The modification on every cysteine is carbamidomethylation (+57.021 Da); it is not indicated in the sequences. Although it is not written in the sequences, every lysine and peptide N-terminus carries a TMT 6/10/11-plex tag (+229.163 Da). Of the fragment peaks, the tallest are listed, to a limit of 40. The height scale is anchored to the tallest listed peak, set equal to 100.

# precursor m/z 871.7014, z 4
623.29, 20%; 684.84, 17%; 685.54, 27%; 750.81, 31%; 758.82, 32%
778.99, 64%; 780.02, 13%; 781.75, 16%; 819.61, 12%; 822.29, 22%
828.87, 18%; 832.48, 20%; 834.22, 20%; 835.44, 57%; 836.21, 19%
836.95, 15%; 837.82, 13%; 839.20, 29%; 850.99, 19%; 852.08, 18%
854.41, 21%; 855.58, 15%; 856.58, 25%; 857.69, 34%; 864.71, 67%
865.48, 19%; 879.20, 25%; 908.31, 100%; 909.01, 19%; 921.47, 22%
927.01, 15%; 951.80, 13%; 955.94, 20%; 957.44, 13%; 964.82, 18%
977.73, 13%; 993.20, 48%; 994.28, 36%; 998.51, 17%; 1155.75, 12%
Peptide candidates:
1. M(+15.99)VM(+15.99)PSWFDLMGLSPDAPEDEAGIKK	60%
2. M(+15.99)VMPSWFDLM(+15.99)GLSPDAPEDEAGIKK	15%
3. MVM(+15.99)PSWFDLM(+15.99)GLSPDAPEDEAGIKK	15%
From protein: Acyl-protein thioesterase 2 (LYPLA2, O95372)
Peak labels under the best match: 864.71 y12^2, 908.31 y13^2 +S, 964.82 y14^2 +L, 993.20 y15^2 +G, 623.29 b3 +M(+15.99)VM(+15.99), 835.44 b12^2, 879.20 b13^2 +S

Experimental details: Derived from Homo sapiens. The digest was prepared with trypsin. Tandem mass spectra were obtained on Orbitrap Fusion Lumos by means of CID fragmentation. Fragments were measured at unit resolution, so match them within 0.5 m/z.